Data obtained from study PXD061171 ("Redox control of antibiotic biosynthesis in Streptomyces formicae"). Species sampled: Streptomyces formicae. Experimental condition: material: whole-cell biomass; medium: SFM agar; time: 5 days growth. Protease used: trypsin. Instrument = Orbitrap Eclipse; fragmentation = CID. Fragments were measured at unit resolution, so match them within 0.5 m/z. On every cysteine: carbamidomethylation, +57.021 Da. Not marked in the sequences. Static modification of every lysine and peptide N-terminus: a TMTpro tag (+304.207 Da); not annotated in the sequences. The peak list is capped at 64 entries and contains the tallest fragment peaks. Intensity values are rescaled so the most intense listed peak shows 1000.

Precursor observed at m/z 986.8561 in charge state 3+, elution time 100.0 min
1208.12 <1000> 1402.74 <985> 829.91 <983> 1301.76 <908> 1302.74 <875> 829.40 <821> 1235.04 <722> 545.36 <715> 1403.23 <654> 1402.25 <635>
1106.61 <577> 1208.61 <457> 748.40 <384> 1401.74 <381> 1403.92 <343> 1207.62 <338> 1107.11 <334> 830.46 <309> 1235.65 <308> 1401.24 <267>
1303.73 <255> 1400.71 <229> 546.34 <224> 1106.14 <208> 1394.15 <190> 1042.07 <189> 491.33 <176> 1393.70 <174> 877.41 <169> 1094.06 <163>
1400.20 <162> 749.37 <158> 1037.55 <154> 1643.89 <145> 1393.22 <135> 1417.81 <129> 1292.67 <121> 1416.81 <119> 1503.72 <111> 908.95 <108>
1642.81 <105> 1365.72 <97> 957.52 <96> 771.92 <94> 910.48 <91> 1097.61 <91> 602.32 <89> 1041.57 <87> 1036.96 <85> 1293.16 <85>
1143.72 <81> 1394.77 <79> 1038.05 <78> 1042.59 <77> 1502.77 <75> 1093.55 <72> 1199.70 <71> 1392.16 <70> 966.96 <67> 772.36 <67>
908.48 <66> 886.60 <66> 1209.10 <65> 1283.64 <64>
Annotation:
y5	545.36
y8	886.60
y9	957.52
y10	1143.72
y12	1301.76
y13	1416.81
y15	1642.81
y19++	1041.57
y20++	1106.14
y23++	1235.04
b2	491.33
b5	748.40
b6	877.41
b9++	602.32
b12++	771.92
b13++	829.91
b15++	908.95
b17++	1036.96
b18++	1093.55
b20++	1207.62
b24++	1393.22
y5 iso1	546.34
b5 iso1	749.37
y12 iso1	1302.74
y13 iso1	1417.81
Best match: ADAADELGRLPEDSAWALLDTGIVR - 99%
Modifications: only the fixed ones
Molecular formula: C123[13C]7H209N33[15N]2O43
Calculated mass: 2957.5419 Da
Backbone bonds with an ion: 13 of 24
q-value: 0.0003
Protein: Pigment protein (KY5_8117, A0A291QNQ0)
Protein positions: 31-55
Measured neutral mass: 2957.546 Da
Stretches of unproven order: A1-D2, A3-D5, L7-R9, P11-E12, S14-A15, L19-D20, T21-V24